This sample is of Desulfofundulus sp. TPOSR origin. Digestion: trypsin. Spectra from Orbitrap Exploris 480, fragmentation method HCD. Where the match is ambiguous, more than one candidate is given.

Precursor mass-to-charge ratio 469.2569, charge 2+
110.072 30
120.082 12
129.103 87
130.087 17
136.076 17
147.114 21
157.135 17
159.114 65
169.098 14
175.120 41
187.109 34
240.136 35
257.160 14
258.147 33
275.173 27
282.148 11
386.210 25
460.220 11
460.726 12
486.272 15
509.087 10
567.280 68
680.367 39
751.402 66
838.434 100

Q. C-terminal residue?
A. Lysine [K].

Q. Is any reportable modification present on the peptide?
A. No, there is none to report.

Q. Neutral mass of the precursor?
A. Taking the proton mass 1.00728 off the m/z and then multiplying by 2 gives 936.499 Da.

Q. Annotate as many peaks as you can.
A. 147.114 y1 +K, 275.173 y2 +Q, 567.280 y4 +YE, 680.367 y5 +I, 751.402 y6 +A, 838.434 y7 +S, 187.109 b2 +VS, 258.147 b3 +A, 129.103 y1-H2O, 130.087 y1-NH3, 257.160 y2-H2O, 386.210 y3-H2O, 169.098 b2-H2O, 240.136 b3-H2O, 159.114 a2, 136.076 imm. Y

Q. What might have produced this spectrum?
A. VSAIYEQK
Estimated confidence: secure
Other possibilities: n/a

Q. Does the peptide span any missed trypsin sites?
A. Missed sites: 0.

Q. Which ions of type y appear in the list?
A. y1, y2, y4, y5, y6 and y7.

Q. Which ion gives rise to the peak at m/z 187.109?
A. For m/z 187.109, the assignment is b2: the first 2 residues (VS), charge 1+.

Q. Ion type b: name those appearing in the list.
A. b2 and b3.